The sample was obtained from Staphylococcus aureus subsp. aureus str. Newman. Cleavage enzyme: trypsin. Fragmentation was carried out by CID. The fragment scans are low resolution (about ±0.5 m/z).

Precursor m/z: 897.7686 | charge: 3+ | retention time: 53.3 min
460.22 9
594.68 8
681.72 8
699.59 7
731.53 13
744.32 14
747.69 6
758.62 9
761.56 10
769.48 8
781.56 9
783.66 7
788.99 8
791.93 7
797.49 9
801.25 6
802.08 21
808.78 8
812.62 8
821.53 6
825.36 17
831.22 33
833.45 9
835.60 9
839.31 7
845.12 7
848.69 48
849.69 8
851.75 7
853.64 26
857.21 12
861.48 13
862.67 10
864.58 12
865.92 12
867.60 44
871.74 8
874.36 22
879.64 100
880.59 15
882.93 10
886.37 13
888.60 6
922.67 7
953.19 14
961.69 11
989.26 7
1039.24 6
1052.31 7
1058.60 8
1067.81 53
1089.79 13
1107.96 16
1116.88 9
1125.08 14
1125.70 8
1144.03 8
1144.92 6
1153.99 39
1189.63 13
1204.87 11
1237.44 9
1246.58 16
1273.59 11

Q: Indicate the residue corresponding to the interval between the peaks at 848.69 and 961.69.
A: Delta = 113.00; match: leucine or isoleucine (L/I) (residue mass 113.08).

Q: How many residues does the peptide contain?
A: The peptide is 26 residues long.

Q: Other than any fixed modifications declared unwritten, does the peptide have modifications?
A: No reportable modification.

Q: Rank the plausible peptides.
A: AENAGDGTATKVDKEDQISATEAIEK
P(correct): 99%

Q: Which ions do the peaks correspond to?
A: 460.22 y4; 699.59 b8-NH3; 731.53 y13 2+; 761.56 y7; 769.48 b9-H2O; 788.99 y14 2+; 802.08 b16 2+; 831.22 y24 3+; 848.69 y8; 849.69 y8 13C; 857.21 b17-H2O 2+; 888.60 b10; 922.67 b18 2+; 953.19 y17 2+; 961.69 y9; 1039.24 y19 2+; 1052.31 b21 2+; 1067.81 y20 2+; 1089.79 y10; 1116.88 b22 2+; 1153.99 y22 2+; 1204.87 y11; 1246.58 y24 2+; 1273.59 b25 2+

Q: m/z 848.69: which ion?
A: The peak at m/z 848.69 is the ion y8, which here means the last 8 residues (SATEAIEK), charge 1+.